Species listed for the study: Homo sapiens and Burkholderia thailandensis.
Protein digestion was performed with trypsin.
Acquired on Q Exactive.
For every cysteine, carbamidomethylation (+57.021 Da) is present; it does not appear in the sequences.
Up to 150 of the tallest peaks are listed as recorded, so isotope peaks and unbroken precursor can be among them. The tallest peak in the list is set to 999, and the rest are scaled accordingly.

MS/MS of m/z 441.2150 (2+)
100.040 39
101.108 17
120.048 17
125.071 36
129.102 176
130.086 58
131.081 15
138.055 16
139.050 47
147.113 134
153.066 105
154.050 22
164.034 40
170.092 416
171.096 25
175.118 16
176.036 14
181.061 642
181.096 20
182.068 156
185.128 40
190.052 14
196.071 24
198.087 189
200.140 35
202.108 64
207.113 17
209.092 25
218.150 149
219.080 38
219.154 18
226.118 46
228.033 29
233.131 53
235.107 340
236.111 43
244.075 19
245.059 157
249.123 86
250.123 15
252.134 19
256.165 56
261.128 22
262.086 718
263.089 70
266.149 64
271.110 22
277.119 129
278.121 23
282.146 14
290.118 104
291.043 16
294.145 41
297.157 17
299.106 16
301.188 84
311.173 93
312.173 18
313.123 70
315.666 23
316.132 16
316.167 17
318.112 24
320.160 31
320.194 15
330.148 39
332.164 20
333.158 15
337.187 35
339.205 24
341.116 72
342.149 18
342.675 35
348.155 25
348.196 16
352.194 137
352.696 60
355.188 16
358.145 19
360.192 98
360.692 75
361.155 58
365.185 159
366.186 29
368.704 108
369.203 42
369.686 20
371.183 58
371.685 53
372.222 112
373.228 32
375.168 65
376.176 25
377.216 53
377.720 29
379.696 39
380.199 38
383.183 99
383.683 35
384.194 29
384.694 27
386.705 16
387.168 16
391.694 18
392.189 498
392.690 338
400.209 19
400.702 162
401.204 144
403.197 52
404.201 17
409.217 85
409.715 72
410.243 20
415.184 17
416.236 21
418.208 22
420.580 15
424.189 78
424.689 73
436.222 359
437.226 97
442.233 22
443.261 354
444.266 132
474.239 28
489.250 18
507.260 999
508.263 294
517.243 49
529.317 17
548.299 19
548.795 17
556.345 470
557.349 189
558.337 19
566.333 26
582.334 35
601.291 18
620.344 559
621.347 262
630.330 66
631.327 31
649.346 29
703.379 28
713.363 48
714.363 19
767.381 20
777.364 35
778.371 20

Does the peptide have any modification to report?
Reportable modification: yes; oxidation on M2 and oxidation on M6.

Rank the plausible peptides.
NM[+15.9949]LAAM[+15.9949]AK
Probability: 99%

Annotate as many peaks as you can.
101.108 = imm. K | 129.102 = y1-H2O | 130.086 = y1-NH3 | 147.113 = y1 | 198.087 = b2-CH4SO | 200.140 = y2-H2O | 218.150 = y2 | 219.154 = y2 13C | 244.075 = b2-H2O | 245.059 = b2-NH3 | 256.165 = int LAA | 262.086 = b2 | 263.089 = b2 13C | 290.118 = int AAM[+15.9949] | 301.188 = y3-CH4SO | 311.173 = b3-CH4SO | 312.173 = b3-CH4SO 13C | 332.164 = int M[+15.9949]LA | 348.155 = y3-NH3 | 352.194 = y7-CH4SO^2+ | 352.696 = y7-CH4SO^2+ 13C | 358.145 = b3-NH3 | 361.155 = int AAM[+15.9949]A | 365.185 = y3 | 366.186 = y3 13C | 372.222 = y4-CH4SO | 373.228 = y4-CH4SO 13C | 375.168 = b3 | 384.194 = y7^2+ | 384.694 = y7^2+ 13C | 409.217 = p-CH4SO^2+ | 409.715 = p-CH4SO^2+ 13C | 436.222 = y4 | 437.226 = y4 13C | 443.261 = y5-CH4SO | 444.266 = y5-CH4SO 13C | 489.250 = a5 | 507.260 = y5 | 508.263 = y5 13C | 517.243 = b5 | 556.345 = y6-CH4SO | 557.349 = y6-CH4SO 13C | 620.344 = y6 | 621.347 = y6 13C | 703.379 = y7-CH4SO | 767.381 = y7

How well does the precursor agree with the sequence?
m/z calculated: 441.2146. Resulting error: +0.9 ppm.

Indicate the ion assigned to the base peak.
The signal at m/z 507.260 is annotated y5: the last 5 residues (AAMAK), charge 1+.

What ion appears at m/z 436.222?
The ion at m/z 436.222 is y4, corresponding to the last 4 residues (AMAK), charge 1+.